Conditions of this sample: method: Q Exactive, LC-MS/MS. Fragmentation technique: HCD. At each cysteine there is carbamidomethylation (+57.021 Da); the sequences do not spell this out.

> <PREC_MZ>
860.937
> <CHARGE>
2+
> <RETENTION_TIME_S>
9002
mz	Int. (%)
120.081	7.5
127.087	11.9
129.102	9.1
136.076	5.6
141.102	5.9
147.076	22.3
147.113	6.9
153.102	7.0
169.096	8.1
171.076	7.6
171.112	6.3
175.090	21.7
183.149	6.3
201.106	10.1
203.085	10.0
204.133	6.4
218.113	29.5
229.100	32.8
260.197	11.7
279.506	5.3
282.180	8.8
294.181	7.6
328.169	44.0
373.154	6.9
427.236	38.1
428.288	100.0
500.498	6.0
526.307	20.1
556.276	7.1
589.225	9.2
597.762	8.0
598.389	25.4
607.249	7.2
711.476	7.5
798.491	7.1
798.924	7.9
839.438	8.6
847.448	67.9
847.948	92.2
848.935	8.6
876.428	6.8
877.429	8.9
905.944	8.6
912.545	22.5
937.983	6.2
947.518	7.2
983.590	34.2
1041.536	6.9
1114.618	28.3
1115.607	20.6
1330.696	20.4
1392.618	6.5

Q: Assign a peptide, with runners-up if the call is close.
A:
* AMTSSEMANSLGLPALK (very high)

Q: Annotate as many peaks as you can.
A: 129.102 y1-H2O; 147.113 y1; 175.090 a2; 203.085 b2; 260.197 y2; 282.180 int LPA; 373.154 b4-H2O; 428.288 y4; 589.225 b6-H2O; 598.389 y6; 607.249 b6; 711.476 y7; 912.545 y9; 983.590 y10; 1114.618 y11; 1330.696 y13

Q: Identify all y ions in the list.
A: y1, y2, y4, y6, y7, y9, y10, y11 and y13.

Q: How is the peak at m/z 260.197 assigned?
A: Ion: y2. m/z: 260.197. Corresponds to the last 2 residues (LK), charge 1+.

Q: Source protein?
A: ADP-ribosylation factor-like protein 1 (ARL1, P40616), residues 133 to 149.

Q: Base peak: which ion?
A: Peak m/z 428.288 -> y4: the last 4 residues (PALK), charge 1+.